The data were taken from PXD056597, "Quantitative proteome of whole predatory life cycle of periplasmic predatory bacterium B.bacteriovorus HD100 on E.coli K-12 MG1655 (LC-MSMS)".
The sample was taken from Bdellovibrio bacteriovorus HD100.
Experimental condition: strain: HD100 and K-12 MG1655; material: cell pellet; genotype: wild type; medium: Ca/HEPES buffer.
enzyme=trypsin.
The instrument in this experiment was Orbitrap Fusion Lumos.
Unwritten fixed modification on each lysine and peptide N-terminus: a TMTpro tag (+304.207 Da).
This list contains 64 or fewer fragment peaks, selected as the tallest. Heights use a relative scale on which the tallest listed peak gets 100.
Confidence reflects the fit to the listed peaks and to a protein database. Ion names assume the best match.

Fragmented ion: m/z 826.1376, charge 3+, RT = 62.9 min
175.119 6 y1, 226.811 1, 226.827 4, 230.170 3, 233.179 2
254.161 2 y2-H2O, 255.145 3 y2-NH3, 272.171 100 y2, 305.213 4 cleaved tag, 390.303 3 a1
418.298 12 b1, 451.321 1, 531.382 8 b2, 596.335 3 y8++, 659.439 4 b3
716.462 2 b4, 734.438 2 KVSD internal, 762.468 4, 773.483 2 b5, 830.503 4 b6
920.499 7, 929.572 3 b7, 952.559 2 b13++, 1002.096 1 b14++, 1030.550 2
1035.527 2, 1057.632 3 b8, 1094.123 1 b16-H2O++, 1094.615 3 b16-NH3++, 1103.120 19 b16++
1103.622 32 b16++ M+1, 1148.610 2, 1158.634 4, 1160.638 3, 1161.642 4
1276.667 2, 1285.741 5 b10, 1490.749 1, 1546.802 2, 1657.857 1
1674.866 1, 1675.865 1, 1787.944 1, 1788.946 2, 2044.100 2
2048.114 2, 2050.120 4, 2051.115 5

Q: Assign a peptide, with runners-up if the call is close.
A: LIQGGGVQIDGEKVSDPR (confidence 0.99)

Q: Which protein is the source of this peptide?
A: Tyrosine--tRNA ligase (tyrS, Q6MNQ2), residues 362 to 379.

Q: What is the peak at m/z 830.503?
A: Identity of m/z 830.503: b6 - the first 6 residues (LIQGGG), charge 1+.